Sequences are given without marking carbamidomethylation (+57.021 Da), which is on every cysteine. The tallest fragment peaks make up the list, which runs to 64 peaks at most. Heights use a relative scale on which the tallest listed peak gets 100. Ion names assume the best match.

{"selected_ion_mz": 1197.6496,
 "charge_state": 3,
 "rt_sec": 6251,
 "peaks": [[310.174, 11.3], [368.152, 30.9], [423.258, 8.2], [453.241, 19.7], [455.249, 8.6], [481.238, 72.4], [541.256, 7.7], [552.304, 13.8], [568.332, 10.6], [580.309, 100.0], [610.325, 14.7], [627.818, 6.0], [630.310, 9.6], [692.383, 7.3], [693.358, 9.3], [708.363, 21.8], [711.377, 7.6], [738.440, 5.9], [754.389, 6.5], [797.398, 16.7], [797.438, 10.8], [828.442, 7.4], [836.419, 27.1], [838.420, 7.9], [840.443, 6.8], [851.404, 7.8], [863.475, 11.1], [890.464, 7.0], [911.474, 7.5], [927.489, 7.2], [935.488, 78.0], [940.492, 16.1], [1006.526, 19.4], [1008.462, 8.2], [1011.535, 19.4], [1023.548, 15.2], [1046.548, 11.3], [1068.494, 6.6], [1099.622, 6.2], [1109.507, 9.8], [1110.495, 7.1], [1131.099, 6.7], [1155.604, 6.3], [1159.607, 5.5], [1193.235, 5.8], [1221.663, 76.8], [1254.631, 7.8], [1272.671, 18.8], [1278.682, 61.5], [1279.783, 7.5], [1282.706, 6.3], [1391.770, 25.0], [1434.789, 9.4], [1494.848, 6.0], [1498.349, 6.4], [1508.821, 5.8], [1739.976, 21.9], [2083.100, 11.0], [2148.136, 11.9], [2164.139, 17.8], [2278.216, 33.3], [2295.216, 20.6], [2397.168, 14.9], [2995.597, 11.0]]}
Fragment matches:
- y2 +YK, 310.174
- y3 +I, 423.258
- y6 +TTL, 738.440
- y8 +SD, 940.492
- y9 +A, 1011.535
- y11 +PL, 1221.663
- y12 +G, 1278.682
- y13 +L, 1391.770
- y15^2 +TT, 797.438
- y17^2 +GE, 890.464
- b9, 1023.548
- b3-NH3, 368.152
- b4-NH3, 481.238
- b5-NH3, 580.309
- b6-NH3, 708.363
- b7-NH3, 836.419
- b8-NH3, 935.488
- b9-NH3, 1006.526
- b11-NH3, 1254.631
- b22-H2O, 2295.216
Possible peptides:
1) QQQIVQQVAFTASLVVAGETTLGPLASDTTLIYK (probable)
PTMs: none
Intensity explained: 59%
Bond coverage: 11 of 33
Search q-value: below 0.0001
Order not fixed by the main ion series: Q1-A9, F10-A17, G18-E19, P24-L25, S27-D28, T29-L31, Y33-K34

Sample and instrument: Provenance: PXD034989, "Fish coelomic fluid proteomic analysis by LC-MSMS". Enzymatic digestion was performed using trypsin. Data acquired on timsTOF Pro.